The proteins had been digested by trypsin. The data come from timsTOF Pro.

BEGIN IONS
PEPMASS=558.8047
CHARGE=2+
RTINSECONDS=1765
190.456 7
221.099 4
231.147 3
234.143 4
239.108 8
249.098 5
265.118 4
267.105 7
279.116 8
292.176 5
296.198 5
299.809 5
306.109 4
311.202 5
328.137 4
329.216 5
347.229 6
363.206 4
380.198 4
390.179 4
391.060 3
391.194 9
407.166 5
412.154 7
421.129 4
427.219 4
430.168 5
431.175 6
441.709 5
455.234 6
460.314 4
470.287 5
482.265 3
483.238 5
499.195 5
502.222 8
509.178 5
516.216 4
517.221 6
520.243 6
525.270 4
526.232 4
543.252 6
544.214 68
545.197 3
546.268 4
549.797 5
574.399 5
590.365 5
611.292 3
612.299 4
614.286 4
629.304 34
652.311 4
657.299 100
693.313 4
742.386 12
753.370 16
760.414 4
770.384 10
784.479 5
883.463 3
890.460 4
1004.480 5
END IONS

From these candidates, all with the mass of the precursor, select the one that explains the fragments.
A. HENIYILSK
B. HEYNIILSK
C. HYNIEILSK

HEYNIILSK, choice B.

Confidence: 0.99
Peak identities:
mz,ion
657.299,b5
544.214,b4
629.304,a5
742.386,a6
770.384,b6
391.194,int(YNI)
412.154,b3-H2O
267.105,b2
520.243,int(EYNI)
347.229,y3
549.797,prec-H2O++
329.216,y3-H2O
249.098,b2-H2O
430.168,b3
516.216,a4
234.143,y2
460.314,y4
883.463,b7